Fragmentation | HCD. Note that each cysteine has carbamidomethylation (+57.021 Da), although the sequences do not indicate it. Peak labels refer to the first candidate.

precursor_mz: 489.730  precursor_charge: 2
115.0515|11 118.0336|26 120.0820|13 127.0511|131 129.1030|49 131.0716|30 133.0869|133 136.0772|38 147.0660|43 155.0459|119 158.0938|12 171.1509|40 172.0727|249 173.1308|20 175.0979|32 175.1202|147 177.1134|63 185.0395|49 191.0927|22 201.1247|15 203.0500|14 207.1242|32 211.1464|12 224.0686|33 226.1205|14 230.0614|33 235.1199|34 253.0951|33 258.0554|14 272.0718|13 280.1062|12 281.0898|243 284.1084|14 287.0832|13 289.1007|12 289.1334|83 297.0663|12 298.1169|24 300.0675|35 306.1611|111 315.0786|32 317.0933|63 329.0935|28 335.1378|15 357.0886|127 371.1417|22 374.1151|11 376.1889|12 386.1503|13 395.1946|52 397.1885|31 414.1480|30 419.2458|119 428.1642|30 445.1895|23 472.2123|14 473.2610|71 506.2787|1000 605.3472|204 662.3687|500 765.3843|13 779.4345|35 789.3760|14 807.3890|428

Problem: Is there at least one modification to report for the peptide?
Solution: Yes. To be listed: acetylation on the N-terminus.

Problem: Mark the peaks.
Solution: y1-NH3 = 158.0938, internal-SI-CO = 173.1308, y1 = 175.1202, internal-SI = 201.1247, a2 = 289.1007, y2-NH3 = 289.1334, b2-NH3 = 300.0675, y2 = 306.1611, b2 = 317.0933, b3-NH3 = 357.0886, b3 = 374.1151, y3 = 419.2458, y4 = 506.2787, y5 = 605.3472, y6 = 662.3687

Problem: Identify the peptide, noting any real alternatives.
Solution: (+42.01)-NCGVSIMR (confident, 99%)